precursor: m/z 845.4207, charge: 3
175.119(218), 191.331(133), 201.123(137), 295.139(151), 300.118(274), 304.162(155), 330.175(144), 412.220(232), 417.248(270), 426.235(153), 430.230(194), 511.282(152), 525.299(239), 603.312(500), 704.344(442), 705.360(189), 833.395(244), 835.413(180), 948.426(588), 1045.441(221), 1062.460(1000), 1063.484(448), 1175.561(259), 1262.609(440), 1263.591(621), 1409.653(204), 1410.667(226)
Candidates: {"ISAATVVAPSDLFSLNDETGELER": "90%"}
Molecular formula: C109H176N28O41; Precursor error: -5.7 ppm; Protein match: Flagellar radial spoke protein 4 (RSP4, Q01656); Residues: 278-301; Order not shown by the fragments: I1-S2, A3-L12, G20-E21
Explained peaks:
y9	1062.46
y8	948.43
y5	603.31
y6	704.34
y11	1262.61
PSD internal	300.12
y3	417.25
y10	1175.56
y7	833.40
b6-H2O	525.30
y12 13C	1410.67
y9-NH3	1045.44
y1	175.12
y12	1409.65
y2	304.16
b5-H2O	426.24
b2	201.12

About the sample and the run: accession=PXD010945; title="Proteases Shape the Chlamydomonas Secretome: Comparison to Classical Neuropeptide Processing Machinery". Sample organism: Chlamydomonas reinhardtii. Experimental condition: material: soluble secretome of mating gametes; extract: SDS-PAGE gel slice, tryptic digest. The enzyme used for digestion was trypsin. Mass spectrometer used: Orbitrap Fusion.